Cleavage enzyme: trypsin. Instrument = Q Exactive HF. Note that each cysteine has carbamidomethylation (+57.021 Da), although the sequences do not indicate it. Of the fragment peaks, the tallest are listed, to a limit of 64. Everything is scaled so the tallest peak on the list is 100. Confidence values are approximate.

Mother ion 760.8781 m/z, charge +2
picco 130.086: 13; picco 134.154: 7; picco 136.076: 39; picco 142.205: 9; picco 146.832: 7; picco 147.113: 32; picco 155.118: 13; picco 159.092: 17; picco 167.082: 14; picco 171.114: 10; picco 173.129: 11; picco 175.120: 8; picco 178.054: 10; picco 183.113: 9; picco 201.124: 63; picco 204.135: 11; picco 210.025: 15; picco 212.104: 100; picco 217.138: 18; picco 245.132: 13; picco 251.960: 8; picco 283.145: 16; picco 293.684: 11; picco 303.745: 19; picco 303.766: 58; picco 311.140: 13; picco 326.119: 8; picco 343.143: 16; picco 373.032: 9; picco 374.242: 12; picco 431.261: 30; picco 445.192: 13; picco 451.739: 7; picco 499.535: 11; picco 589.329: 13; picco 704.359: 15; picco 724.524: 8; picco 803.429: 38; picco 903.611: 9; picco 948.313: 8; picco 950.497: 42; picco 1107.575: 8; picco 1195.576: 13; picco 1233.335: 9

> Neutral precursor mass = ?
1519.742 Da, which is the difference m/z − 1.00728 multiplied by 2.

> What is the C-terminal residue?
K (lysine).

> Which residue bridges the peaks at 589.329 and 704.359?
The observed gap, 115.030, agrees with the residue mass of aspartate (D), 115.027.

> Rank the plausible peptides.
DIPNMFVDSAGGLGK (99%)

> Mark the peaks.
y1 +K = 147.113, y2 +G = 204.135, y4 +GL = 374.242, y5 +G = 431.261, y7 +SA = 589.329, y8 +D = 704.359, y9 +V = 803.429, y10 +F = 950.497, y12 +NM = 1195.576, y1-NH3 = 130.086, a2 = 201.124, int(PNM) = 343.143